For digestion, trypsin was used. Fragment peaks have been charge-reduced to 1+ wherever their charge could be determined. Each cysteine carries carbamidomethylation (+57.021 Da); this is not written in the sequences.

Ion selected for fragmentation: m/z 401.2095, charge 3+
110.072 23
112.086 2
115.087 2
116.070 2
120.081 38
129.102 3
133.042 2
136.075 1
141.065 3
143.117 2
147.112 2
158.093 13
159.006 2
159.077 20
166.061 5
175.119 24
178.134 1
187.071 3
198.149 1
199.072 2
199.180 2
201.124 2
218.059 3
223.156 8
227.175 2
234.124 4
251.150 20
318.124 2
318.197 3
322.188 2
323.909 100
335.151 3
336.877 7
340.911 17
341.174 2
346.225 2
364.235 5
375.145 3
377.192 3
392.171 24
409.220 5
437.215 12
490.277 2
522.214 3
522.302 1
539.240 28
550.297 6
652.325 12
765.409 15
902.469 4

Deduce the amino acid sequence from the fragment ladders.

Converting the precursor at m/z 401.2095 (3+) to neutral mass gives 1200.607 Da.

y series read C-terminus first; origin at water plus a proton (19.018):
y1 175.119: +156.101 = R
y2 335.151: +160.032 = C(+57.02)
y3 392.171: +57.020 = G
y4 539.240: +147.069 = F
y5 652.325: +113.085 = L/I
y6 765.409: +113.084 = L/I
y7 902.469: +137.060 = H
Difference between MH+ and the last y ion: 299.14 = a gap that may be L/I + W (this step gives no order)

b ladder, starting at 1.007 for a proton, read from the N-terminus:
b? 187.071: +186.064 = a gap that may be W, or A + D, or E + G (this step gives no order)
b? 437.215: +250.144 = a gap that may be H + L/I (this step gives no order)
b? 550.297: +113.082 = L/I

Between the cleavages of b 187.071 and y 902.469, by the precursor mass: 113.08 = L/I

Reading, N- to C-terminus: (186.064 Da)LHLLFGCR (unresolved stretches are given as masses). Mass does not tell L from I, so L stands for either.

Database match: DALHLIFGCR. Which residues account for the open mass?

186.064: DA, 186.064 by calculation
The peptide's calculated mass is 1200.607 Da.

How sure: 0.99
Matched peaks: 110.07 (imm(H)), 112.09 (imm(R-NH3)), 120.08 (imm(F)), 133.04 (imm(C(cam))), 158.09 (y1-NH3), 159.08 (a2), 175.12 (y1), 187.07 (b2), 199.18 (internal LI-CO), 218.06 (internal GC), 223.16 (internal LH-CO), 227.18 (internal LI), 251.15 (internal LH), 318.12 (y2-NH3), 322.19 (internal ALH), 335.15 (y2), 364.24 (internal LHL), 375.15 (y3-NH3), 392.17 (y3), 409.22 (a4), 437.22 (b4), 522.21 (y4-NH3), 522.30 (a5), 539.24 (y4), 550.30 (b5), 652.33 (y5), 765.41 (y6), 902.47 (y7)